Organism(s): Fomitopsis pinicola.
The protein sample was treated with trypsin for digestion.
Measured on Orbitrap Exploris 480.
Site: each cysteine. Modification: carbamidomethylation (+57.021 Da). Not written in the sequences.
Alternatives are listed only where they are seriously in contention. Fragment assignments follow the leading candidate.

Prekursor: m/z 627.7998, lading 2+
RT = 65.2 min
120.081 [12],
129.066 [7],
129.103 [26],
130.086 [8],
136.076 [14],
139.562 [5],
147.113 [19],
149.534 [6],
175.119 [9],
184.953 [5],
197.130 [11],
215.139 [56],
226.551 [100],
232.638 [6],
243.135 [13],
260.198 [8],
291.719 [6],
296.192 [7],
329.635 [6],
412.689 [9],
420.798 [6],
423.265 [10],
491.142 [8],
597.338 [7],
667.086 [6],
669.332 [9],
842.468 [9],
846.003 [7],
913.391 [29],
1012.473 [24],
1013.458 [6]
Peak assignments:
  215.139 a2
  913.391 y7
  129.103 y1-H2O
  1012.473 y8
  147.113 y1
  136.076 Imm-Y
  243.135 b2
  423.265 y3
  669.332 y5
  260.198 y2
  130.086 y1-NH3
Peptide call: EIVDEMDYLK
Estimated probability: 99%
Molecular formula: C55H87N11O20S | Precursor mass error: +0.1 ppm | Cleavages seen: 6 of 9 | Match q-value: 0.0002 | Observed mass: 1253.585 Da | Stretches of unproven order: E1-I2, D4-E5, M6-D7